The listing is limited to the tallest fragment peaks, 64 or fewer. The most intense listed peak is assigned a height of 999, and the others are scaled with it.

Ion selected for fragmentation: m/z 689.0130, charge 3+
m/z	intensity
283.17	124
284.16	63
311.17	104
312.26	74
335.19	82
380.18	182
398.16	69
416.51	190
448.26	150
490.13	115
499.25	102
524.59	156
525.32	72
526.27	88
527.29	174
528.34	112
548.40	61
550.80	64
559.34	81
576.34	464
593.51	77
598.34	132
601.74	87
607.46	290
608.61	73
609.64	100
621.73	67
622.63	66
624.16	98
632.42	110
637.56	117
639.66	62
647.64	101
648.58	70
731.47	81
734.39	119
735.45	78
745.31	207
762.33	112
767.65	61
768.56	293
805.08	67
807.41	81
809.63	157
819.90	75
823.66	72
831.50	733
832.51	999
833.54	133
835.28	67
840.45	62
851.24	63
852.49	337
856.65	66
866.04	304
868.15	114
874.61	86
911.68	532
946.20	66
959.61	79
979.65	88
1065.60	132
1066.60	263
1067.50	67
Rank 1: GWSAQGLRDELYIQLC(cam)R, probability 0.99
Modified residues: carbamidomethylation on C16
Molecular formula: C90H141N27O27S
Calculated monoisotopic mass: 2064.0211 Da
Error: -1.9 ppm
Matched intensity: 45%
Backbone bonds with an ion: 11 of 16
Neutral mass: 2064.017 Da
Order not fixed by the main ion series: G1-W2, G6-R8, D9-E10, Y12-I13
Fragment ions:
  832.51 y13++
  911.68 y15++
  576.34 y4
  852.49 y6
  866.04 b15++
  768.56 y12++
  607.46 b11++
  745.31 b13++
  809.63 b14++
  448.26 y3
  598.34 b11-H2O++
  868.15 y14++
  335.19 y2
  559.34 y4-NH3 or a6
  856.65 b8
  946.20 b16++
  550.80 b10++

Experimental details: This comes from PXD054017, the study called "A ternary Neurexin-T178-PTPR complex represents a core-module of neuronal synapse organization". The study covers Mus musculus and Rattus norvegicus. Sample conditions: material: brain membrane fraction; treatment: affinity purification with anti-NRX1A; method: Orbitrap Elite, CID top10. Enzyme used for proteolysis: trypsin. Fragmentation type: CID. Fragment m/z values are accurate only to about 0.5.